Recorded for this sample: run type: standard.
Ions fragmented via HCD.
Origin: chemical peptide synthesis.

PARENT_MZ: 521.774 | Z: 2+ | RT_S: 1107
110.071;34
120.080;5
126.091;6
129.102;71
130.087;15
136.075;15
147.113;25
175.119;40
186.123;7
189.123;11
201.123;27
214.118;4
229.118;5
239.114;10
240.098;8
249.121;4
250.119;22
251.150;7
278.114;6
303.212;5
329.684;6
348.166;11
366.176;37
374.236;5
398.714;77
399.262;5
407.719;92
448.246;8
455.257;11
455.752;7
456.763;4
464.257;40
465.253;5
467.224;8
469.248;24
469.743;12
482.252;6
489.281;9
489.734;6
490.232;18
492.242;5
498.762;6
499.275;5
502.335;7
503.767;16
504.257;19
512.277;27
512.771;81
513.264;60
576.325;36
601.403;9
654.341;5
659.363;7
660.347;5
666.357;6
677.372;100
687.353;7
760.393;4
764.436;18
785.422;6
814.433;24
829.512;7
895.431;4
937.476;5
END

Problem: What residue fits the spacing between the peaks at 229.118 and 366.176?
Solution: The spacing comes out at 137.058. That corresponds to histidine (H), residue mass 137.059.

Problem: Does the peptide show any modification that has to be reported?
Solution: Nope.

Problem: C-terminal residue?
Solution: Arginine [R].

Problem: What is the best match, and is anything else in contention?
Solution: DLHTSWKR (confidence 0.99)

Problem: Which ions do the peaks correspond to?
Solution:
y1 175.119
y2 303.212
y4 576.325
y5 677.372
y6 814.433
y6++ 407.719
y7++ 464.257
b2 229.118
b3 366.176
b4 467.224
y5-H2O 659.363
y5-NH3 660.347
y6-H2O++ 398.714
y7-H2O++ 455.257
y7-NH3++ 455.752
b3-H2O 348.166
a2 201.123
precursor-H2O++ 512.771
precursor-NH3++ 513.264
internal HT 239.114
internal LH 251.150
imm H 110.071

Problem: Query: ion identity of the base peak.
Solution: m/z 677.372 is assigned as y5, that is, the last 5 residues (TSWKR), charge 1+.

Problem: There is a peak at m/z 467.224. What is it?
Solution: Ion b4 is the peak at m/z 467.224: the first 4 residues (DLHT), charge 1+.

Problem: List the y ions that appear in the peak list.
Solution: y1, y2, y4, y5, y6 and y7.